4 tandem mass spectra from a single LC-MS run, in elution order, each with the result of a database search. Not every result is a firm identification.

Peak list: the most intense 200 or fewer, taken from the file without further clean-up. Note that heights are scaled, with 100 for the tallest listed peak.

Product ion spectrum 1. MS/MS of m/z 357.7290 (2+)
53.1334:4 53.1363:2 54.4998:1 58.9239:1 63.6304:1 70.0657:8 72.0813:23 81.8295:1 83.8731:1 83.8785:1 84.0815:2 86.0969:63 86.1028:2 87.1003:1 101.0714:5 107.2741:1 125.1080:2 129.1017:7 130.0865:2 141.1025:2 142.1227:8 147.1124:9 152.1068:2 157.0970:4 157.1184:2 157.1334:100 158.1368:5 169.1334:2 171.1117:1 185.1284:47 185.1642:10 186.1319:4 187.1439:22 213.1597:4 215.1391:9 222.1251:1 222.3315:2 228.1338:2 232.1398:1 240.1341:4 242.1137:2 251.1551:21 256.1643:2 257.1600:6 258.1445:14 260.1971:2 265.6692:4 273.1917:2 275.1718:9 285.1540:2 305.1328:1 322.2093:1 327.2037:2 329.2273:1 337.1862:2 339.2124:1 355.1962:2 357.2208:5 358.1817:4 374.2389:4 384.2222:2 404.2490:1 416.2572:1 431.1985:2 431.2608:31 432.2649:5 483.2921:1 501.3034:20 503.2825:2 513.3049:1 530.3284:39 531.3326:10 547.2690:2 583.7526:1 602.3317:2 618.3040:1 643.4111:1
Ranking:
1) ALVGVQK: 95%
Fragment annotation:
- 72.0813: imm(V)
- 84.0815: imm(K-NH3)
- 86.0969: imm(L/I)
- 87.1003: imm(L/I) 13C
- 101.0714: imm(Q)
- 129.1017: y(1)-H2O
- 130.0865: y(1)-NH3
- 147.1124: y(1)
- 157.0970: internal VG
- 157.1334: a(2)
- 158.1368: a(2) 13C
- 185.1284: b(2)
- 185.1642: internal LV-CO
- 186.1319: b(2) 13C
- 213.1597: internal LV
- 228.1338: internal VQ
- 256.1643: internal VGV
- 257.1600: y(2)-H2O
- 258.1445: y(2)-NH3
- 265.6692: y(5) 2+
- 275.1718: y(2)
- 285.1540: internal GVQ
- 322.2093: y(6) 2+
- 374.2389: y(3)
- 384.2222: internal VGVQ
- 431.2608: y(4)
- 432.2649: y(4) 13C
- 513.3049: y(5)-NH3
- 530.3284: y(5)
- 531.3326: y(5) 13C
- 643.4111: y(6)

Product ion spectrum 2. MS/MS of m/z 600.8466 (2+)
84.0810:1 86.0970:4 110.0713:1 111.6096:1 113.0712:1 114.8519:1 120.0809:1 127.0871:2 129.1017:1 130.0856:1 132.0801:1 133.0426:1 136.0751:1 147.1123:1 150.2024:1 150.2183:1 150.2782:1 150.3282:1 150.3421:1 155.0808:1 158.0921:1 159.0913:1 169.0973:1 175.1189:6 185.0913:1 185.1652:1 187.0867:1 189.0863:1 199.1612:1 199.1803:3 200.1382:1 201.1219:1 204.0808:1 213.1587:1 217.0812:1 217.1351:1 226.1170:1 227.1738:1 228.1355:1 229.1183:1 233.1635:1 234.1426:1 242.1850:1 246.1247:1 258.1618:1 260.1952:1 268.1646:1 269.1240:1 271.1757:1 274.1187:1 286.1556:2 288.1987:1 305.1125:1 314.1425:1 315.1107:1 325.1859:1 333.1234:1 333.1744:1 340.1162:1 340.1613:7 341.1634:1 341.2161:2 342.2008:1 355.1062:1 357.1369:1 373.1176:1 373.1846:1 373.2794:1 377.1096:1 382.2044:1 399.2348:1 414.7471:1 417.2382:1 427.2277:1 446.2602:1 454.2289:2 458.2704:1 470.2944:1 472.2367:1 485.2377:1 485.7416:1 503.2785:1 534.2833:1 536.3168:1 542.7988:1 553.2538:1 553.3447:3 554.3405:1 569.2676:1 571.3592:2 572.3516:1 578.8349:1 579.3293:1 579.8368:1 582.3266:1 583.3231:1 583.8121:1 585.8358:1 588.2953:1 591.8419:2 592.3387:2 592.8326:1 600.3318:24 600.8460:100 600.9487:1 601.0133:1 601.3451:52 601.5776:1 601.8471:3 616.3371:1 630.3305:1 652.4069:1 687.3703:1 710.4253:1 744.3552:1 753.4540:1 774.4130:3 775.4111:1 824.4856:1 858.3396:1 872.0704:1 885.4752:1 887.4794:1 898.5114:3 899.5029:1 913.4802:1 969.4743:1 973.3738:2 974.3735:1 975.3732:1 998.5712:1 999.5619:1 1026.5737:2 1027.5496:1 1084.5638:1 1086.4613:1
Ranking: no peptide assigned

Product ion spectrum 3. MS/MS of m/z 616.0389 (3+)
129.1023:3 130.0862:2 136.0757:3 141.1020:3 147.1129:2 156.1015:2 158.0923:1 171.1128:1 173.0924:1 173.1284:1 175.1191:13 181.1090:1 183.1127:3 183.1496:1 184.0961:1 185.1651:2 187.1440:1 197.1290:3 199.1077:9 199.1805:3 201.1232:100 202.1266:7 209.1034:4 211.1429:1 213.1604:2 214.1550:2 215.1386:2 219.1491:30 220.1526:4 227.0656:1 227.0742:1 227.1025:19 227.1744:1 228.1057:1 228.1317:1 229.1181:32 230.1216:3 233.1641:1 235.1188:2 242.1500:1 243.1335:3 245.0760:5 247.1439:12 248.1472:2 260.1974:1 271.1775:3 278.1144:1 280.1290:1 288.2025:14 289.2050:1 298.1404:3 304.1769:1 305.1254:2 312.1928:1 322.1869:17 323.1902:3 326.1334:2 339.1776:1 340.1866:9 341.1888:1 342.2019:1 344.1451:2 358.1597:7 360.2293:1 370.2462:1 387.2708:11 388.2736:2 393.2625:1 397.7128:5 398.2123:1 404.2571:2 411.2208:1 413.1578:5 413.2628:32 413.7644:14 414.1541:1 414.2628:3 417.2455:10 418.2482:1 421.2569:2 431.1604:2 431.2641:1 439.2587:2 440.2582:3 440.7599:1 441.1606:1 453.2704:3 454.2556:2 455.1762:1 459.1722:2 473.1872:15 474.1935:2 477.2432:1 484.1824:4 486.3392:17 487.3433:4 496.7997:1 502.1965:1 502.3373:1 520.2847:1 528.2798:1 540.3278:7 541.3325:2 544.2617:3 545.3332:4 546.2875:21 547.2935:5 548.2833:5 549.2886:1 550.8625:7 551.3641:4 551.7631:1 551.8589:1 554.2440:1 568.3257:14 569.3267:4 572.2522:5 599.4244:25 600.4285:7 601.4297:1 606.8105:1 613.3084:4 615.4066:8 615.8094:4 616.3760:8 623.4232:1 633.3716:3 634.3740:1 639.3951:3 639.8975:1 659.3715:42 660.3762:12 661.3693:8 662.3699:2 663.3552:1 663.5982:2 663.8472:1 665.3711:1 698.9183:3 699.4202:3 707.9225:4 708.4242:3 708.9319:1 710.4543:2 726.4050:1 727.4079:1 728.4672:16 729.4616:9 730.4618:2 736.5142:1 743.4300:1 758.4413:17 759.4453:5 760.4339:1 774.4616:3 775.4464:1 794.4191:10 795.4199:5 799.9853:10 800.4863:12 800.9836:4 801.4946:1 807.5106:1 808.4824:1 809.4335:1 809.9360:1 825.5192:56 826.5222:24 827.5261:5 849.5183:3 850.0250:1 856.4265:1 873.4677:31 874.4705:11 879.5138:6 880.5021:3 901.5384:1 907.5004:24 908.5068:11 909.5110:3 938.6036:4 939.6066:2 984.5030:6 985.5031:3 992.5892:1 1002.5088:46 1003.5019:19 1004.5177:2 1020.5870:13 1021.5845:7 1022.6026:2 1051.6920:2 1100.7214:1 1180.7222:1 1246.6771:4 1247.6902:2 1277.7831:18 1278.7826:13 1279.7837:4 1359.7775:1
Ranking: no peptide assigned
Some peaks fit a peptide that may have been co-isolated: DIEDVLEEIR, charge 2, m/z 615.81; its peaks: y(1) 175.1191, b(2) 229.1181, y(2) 288.2025, b(3) 358.1597, y(3) 417.2455, b(4) 473.1872, y(4) 546.2875, b(5) 572.2522, y(5) 659.3715, y(6) 758.4413, y(7) 873.4677, y(8) 1002.5088

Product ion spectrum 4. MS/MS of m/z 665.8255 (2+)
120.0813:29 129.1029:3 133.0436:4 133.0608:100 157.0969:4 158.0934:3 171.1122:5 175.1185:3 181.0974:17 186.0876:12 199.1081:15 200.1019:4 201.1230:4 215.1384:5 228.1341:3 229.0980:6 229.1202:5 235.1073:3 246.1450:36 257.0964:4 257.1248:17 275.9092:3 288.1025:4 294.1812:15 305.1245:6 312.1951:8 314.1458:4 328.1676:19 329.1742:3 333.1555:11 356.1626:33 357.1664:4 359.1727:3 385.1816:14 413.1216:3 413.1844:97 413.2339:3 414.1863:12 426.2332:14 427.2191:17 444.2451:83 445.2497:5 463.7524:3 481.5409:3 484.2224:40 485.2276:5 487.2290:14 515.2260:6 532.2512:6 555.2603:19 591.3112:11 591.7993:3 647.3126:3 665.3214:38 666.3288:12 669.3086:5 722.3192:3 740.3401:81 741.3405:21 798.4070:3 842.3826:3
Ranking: not identified

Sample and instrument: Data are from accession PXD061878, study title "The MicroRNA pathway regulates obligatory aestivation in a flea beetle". The sample was obtained from Psylliodes chrysocephalus. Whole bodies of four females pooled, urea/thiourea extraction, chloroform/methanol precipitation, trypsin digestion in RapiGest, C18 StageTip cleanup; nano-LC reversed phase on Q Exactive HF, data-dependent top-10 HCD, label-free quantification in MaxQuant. The sample: material: whole body, adult females (pool of 4). Proteins were subjected to digestion with trypsin. Acquired with HCD fragmentation.